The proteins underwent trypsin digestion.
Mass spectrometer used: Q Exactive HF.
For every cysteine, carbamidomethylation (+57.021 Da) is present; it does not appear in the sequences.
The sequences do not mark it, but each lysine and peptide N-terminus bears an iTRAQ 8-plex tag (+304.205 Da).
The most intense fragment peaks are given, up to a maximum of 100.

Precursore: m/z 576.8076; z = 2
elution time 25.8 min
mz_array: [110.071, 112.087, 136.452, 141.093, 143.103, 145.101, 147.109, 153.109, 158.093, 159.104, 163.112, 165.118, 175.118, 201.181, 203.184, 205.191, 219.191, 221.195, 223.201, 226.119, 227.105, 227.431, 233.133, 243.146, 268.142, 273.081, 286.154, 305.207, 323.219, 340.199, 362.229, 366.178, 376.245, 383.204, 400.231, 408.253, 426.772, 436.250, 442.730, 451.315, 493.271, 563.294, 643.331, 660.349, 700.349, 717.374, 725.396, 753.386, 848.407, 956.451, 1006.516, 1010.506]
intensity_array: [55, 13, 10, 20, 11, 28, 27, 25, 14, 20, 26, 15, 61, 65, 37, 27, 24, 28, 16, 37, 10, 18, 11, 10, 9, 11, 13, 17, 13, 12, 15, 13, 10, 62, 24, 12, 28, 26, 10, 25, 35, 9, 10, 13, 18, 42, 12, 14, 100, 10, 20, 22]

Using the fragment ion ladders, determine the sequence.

In neutral form, the 2+ precursor at m/z 576.8076 has a mass of 1151.601 Da.

In the y series, reading runs from the C-terminus and begins at water plus a proton (19.018):
y1 175.118: +156.100 = R
y3 400.231: +225.113 = perhaps P + Q (order unknown)
y4 563.294: +163.063 = Y
y5 660.349: +97.055 = P
y6 717.374: +57.025 = G
Last y ion to MH+: 435.23 = M with the terminal +304.21

The b ions, taken from the N-terminus, build up from a proton (1.007):
b1 436.250: +435.243 = M with the terminal +304.21
b2 493.271: +57.021 = G
b4 753.386: +260.115 = perhaps L/I + M(+15.99), or P + Y (order unknown)
MH+ - H2O - last b ion: 381.21 = an unassigned stretch

These steps get as far as MGPY<225.113>R, leaving the gaps open.

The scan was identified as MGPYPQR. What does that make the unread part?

225.113: PQ, 225.111 by calculation
Total: 1151.606 Da calculated, 1151.601 Da from the precursor.

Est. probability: 0.95
Interpreted peaks:
112.087: R-NH3 immonium
158.093: y1-NH3
175.118: y1
286.154: y2-NH3
383.204: y3-NH3
400.231: y3
408.253: a1
436.250: b1
493.271: b2
563.294: y4
643.331: y5-NH3
660.349: y5
700.349: y6-NH3
717.374: y6
725.396: a4
753.386: b4